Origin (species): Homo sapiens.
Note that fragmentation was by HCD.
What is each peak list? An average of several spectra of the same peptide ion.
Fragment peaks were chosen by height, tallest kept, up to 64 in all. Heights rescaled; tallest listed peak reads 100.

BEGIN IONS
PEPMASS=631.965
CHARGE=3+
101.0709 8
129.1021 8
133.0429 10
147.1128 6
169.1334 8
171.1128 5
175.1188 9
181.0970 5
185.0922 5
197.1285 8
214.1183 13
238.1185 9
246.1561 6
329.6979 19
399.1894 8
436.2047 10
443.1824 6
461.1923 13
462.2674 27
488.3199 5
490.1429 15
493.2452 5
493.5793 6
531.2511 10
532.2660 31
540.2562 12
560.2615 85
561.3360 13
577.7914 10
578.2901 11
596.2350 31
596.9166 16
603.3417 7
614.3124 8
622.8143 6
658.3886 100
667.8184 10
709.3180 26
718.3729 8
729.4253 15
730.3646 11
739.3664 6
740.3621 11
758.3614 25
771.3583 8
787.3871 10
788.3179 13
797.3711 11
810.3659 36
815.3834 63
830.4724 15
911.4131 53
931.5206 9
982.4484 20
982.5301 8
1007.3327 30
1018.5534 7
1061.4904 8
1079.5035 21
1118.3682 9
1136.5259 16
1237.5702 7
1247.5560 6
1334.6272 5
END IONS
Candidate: RGC(cam)SVPTGPATTIC(cam)SSDK (secure)
Calculated mass: 1892.8720 Da | Intensity explained: 56% | Bonds covered: 12 of 17 | Protein: Keratin-associated protein 3-3 (KRTAP3-3, Q9BYR6) | Location: 7-24 | Residues the ladder does not order: R1-S4, S15-D17
Fragment ions: 129.1021 -> y1-H2O | 133.0429 -> C(cam) immonium | 147.1128 -> y1 | 169.1334 -> internal VP-CO | 197.1285 -> internal VP | 399.1894 -> b8-H2O++ | 436.2047 -> y4 | 443.1824 -> b4-H2O | 461.1923 -> b4 | 531.2511 -> y10-H2O++ | 532.2660 -> a5 | 540.2562 -> y10++ | 560.2615 -> b5 | 596.2350 -> y5 | 667.8184 -> y13++ | 709.3180 -> y6 | 730.3646 -> a7 | 758.3614 -> b7 | 787.3871 -> a8 | 797.3711 -> b8-H2O | 810.3659 -> y7 | 815.3834 -> b8 | 911.4131 -> y8 | 982.4484 -> y9 | 1061.4904 -> y10-H2O | 1079.5035 -> y10 | 1136.5259 -> y11 | 1237.5702 -> y12 | 1334.6272 -> y13